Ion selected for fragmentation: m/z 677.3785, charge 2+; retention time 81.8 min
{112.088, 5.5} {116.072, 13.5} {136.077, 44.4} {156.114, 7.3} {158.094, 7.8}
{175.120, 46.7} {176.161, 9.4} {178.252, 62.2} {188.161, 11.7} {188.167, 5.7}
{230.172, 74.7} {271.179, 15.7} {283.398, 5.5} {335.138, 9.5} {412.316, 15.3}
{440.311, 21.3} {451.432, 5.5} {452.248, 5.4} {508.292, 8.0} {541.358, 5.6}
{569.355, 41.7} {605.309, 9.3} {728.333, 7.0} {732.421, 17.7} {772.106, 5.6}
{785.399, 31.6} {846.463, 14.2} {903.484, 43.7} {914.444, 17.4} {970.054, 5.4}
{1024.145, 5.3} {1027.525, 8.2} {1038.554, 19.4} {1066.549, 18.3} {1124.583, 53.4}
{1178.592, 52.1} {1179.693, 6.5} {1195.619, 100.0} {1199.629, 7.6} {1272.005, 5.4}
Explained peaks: y1 175.120; y4 508.292; y6 785.399; y7 914.444; y8 1027.525; b2 440.311; b3 569.355; b4 732.421; b5 846.463; b6 903.484; b7 1066.549; y1-NH3 158.094; y2-NH3 271.179; y5-NH3 605.309; a2 412.316; a3 541.358; a7 1038.554; int YNG 335.138; immonium R-NH3 112.088; immonium Y 136.077; cleaved tag 230.172
Candidate peptides:
1. (tmt)-PIEYNGYLR (confident, 99%)
Modifications: a TMT 6/10/11-plex tag on the N-terminus | Precursor error: +9.8 ppm | Matched intensity: 56% | Protein's organism: Desulfitobacterium hafniense | Measured neutral mass: 1352.742 Da | Specificity: one end was not made by the enzyme

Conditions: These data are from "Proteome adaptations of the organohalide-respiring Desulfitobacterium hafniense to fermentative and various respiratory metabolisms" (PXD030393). The biological material was derived from Desulfitobacterium hafniense DCB-2. Recorded for this sample: strain: DCB-2; material: cells; extract: OFF-Gel peptide fraction; fraction: 08. The sample was digested using trypsin. The instrument was Orbitrap Fusion Lumos, and the fragmentation method was HCD.